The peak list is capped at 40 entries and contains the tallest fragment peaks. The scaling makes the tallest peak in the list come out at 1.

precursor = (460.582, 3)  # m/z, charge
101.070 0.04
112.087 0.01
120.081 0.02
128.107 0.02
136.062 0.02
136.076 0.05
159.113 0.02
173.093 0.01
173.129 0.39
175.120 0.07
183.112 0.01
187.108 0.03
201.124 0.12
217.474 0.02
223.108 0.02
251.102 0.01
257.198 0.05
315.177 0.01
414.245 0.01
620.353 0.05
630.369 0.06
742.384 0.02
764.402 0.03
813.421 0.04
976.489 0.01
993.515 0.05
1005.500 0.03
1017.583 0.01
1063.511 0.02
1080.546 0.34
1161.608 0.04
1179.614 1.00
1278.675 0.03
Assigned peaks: {"175.120": "y1 +R", "630.369": "y5", "993.515": "y8 +YAE", "1080.546": "y9 +S", "1179.614": "y10 +V", "1278.675": "y11 +V", "201.124": "b2 +TV", "742.384": "y6-NH3", "813.421": "y7-NH3", "976.489": "y8-NH3", "1063.511": "y9-NH3", "1161.608": "y10-H2O", "183.112": "b2-H2O", "173.129": "a2", "159.113": "internal VS-CO", "187.108": "internal VS", "223.108": "internal SY-CO", "251.102": "internal SY", "112.087": "immonium R-NH3", "136.076": "immonium Y"}
Candidates:
1. TVVSYAEVRAER | secure
Calculated mass: 1378.7205 Da
Explained intensity: 88%
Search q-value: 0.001
Measured neutral mass: 1378.724 Da

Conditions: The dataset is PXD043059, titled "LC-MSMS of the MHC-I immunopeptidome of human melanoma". The sample originates from Homo sapiens. No digest: the peptides were measured without adding a protease. For these measurements the instrument was orbitrap.